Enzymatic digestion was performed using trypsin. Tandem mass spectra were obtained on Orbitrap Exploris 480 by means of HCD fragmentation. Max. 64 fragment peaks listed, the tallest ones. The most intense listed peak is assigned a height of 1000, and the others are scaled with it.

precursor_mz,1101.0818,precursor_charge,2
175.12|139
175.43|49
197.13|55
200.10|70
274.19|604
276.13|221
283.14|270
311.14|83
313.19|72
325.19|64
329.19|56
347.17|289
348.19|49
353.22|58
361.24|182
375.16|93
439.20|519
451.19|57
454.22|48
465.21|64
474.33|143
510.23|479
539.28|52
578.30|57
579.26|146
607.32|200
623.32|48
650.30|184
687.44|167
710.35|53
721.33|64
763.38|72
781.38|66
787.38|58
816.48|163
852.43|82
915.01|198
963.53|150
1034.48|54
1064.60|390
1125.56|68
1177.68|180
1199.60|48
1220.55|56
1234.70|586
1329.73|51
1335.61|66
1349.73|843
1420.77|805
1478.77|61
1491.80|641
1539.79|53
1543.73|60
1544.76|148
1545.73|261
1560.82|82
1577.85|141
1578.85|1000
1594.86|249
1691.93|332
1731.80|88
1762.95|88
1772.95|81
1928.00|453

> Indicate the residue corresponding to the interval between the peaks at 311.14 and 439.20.
For a gap of 128.06, the match is glutamine (Q), with residue mass 128.06.

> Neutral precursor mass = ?
Subtract 1.00728 from the m/z and multiply the result by 2: 2200.149 Da.

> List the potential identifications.
- YFQALSAAN[+0.9840]GITFEGGVLTIK (99%)

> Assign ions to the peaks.
int(QA) 200.10, int(FQ) 276.13, a2+ 283.14, b2+ 311.14, int(QAL) 313.19, int(FQA) 347.17, y3+ 361.24, b3+ 439.20, y4+ 474.33, b4+ 510.23, b5+ 623.32, y7+ 687.44, b6+ 710.35, b7-H2O+ 763.38, b7+ 781.38, y8+ 816.48, b8+ 852.43, y9+ 963.53, y10+ 1064.60, y11+ 1177.68, y12+ 1234.70, y13+ 1349.73, y14+ 1420.77, y15+ 1491.80, y16-H2O+ 1560.82, y16+ 1578.85, y17+ 1691.93, y18+ 1762.95

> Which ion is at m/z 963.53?
The signal at m/z 963.53 is annotated y9+: the last 9 residues (FEGGVLTIK), charge 1+.